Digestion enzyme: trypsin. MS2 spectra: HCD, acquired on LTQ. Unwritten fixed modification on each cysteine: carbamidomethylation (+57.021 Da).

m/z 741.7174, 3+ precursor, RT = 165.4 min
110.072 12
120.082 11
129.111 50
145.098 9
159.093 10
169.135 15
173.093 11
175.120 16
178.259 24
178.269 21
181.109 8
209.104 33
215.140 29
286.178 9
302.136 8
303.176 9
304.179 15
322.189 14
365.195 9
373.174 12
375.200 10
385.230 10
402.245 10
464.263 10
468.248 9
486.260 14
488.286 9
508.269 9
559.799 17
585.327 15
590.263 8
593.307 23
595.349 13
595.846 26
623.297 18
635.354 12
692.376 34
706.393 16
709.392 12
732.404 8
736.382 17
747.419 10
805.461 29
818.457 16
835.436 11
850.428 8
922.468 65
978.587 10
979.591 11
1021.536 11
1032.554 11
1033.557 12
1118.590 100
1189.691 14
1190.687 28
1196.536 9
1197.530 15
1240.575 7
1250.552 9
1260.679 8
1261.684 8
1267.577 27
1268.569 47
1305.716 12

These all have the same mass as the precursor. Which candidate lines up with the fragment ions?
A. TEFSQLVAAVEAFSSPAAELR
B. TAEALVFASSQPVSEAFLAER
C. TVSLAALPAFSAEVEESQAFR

B. The number of matched b and y ions is 2 for A, 15 for B and 2 for C.

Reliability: firm, 99%
Assignments:
120.082	imm. F
145.098	a2+
173.093	b2+
175.120	y1+
302.136	b3+
373.174	b4+
375.200	y3+
468.248	b5-H2O+
486.260	b5+
488.286	y4+
559.799	y10++
585.327	b6+
635.354	y5+
706.393	y6+
835.436	y7+
922.468	y8+
1021.536	y9+
1118.590	y10+